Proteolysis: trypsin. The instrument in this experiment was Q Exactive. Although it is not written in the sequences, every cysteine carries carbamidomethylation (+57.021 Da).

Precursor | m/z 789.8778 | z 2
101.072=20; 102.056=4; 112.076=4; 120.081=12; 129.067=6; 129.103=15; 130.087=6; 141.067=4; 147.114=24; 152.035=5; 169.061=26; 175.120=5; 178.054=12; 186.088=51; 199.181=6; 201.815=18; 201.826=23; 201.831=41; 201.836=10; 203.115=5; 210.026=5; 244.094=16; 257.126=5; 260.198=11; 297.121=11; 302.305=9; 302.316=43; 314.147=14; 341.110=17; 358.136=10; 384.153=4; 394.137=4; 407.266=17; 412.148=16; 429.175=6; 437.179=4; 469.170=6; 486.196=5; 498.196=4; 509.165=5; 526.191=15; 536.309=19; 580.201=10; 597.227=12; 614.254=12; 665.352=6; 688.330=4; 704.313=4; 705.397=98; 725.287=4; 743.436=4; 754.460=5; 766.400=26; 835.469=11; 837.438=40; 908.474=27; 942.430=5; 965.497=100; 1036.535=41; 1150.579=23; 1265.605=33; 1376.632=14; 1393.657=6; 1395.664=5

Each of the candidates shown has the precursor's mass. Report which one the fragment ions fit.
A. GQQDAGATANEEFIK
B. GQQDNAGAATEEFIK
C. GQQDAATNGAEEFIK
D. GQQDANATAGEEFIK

B, namely GQQDNAGAATEEFIK. Totals of matched b and y ions: 11 for A, 17 for B, 11 for C and 13 for D.

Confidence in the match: 0.99
Annotation: 965.497 (y9), 186.088 (b2), 1036.535 (y10), 837.438 (y7), 1265.605 (y12), 908.474 (y8), 169.061 (b2-NH3), 766.400 (y6), 147.114 (y1), 1150.579 (y11), 101.072 (imm. Q), 536.309 (y4), 407.266 (y3), 244.094 (int(QD)), 412.148 (b4-NH3), 129.103 (y1-H2O), 526.191 (b5-NH3), 314.147 (b3), 1376.632 (y13-NH3), 597.227 (b6-NH3), 614.254 (b6), 120.081 (imm. F), 260.198 (y2), 297.121 (b3-NH3), 358.136 (int(QDN)), 129.067 (int(AG)), 665.352 (y5), 429.175 (b4), 1393.657 (y13), 130.087 (y1-NH3), 486.196 (int(QQDN)), 257.126 (int(QQ)), 725.287 (b8-NH3), 688.330 (y13-H2O++), 102.056 (imm. E)